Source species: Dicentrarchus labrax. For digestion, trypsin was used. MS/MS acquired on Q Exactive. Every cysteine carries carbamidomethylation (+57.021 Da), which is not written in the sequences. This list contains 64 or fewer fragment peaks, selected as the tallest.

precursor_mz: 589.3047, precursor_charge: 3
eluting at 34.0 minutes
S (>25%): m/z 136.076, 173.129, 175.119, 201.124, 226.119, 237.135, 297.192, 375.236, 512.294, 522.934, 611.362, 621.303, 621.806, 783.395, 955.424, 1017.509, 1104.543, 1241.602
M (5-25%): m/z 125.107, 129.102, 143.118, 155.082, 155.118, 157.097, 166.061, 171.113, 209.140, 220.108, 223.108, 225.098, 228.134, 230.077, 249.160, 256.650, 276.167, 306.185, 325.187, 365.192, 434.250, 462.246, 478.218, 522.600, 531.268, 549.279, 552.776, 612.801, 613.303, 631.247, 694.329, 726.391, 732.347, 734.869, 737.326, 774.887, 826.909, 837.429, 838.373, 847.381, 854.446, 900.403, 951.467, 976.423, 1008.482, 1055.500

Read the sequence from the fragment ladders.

The neutral mass is 1764.892 Da for the 3+ precursor at m/z 589.3047.

Take water plus a proton (19.018) as the start and read the y series from the C-terminus:
y1 175.119: +156.101 = R
y2 276.167: +101.048 = T
y3 375.236: +99.069 = V
y4 512.294: +137.058 = H
y5 611.362: +99.068 = V
y6 726.391: +115.029 = D
y7 854.446: +128.055 = Q
y8 1017.509: +163.063 = Y
y9 1104.543: +87.034 = S
y10 1241.602: +137.059 = H
Step from the last y ion to MH+: 524.30 = a gap, left open

Together the steps give (524.30 Da)HSYQDVHVTR, with each open stretch written as its mass.

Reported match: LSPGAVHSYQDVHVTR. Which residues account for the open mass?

524.30 Da is LSPGAV, whose residues add up to 524.296.
Peptide mass: 1764.891 Da (calculated).

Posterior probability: 99%
What each peak is: a_2 173.129, y_9 1104.543, internal PGA 226.119, y_4 512.294, y_3 375.236, y_5 611.362, b_2 201.124, y_10^2+ isotope 621.806, y_14^2+ 783.395, y_10^2+ 621.303, Imm-Y 136.076, y_8 1017.509, y_10 1241.602, y_1 175.119, internal VH 237.135, y_14^3+ isotope 522.934, y_4^2+ 256.650, y_6 726.391, internal PGAVH 462.246, internal PG 155.082, y_2 276.167, internal PGAV 325.187, y_13^2+ 734.869, y_5^2+ 306.185, y_7 854.446, internal AV-28 143.118, y_14^3+ 522.600, internal HS 225.098, internal GAV 228.134, y_14-17^2+ 774.887, internal PGAVHS 549.279, y_9^2+ 552.776, internal AV 171.113, internal VH-28 209.140, y_7-17 837.429, internal GAVH 365.192, y_15^2+ 826.909